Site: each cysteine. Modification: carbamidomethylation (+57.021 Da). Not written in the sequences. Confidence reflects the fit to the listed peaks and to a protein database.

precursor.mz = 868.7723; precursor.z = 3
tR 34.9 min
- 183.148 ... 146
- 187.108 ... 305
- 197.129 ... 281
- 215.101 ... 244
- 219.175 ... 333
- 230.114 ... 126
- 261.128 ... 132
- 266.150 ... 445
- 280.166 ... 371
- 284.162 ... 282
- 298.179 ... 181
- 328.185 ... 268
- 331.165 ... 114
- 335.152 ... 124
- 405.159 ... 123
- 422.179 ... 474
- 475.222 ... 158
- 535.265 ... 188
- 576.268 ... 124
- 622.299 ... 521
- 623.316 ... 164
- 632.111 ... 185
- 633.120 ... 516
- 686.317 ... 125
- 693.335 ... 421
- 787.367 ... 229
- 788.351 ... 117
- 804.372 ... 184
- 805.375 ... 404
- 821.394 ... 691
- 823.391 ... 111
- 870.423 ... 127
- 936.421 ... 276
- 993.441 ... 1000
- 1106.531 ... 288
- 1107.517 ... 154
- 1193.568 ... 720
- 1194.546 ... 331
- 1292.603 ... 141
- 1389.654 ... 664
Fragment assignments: none
ID: no reliable match
Precursor neutral mass: 2603.295 Da

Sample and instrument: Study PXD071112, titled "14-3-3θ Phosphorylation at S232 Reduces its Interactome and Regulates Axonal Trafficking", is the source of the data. Derived from Mus musculus. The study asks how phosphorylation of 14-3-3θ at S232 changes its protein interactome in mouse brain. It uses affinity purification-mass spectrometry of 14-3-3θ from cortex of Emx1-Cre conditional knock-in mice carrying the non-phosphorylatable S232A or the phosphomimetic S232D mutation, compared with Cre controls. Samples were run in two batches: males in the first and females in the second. Recorded for this sample: material: cerebral cortex; genotype: 14-3-3θ S232A knock-in; sex: male; time: 3 months of age; extract: anti-14-3-3θ immunoprecipitation. For digestion, trypsin was used. Instrument: LTQ Orbitrap Velos (fragmentation by HCD).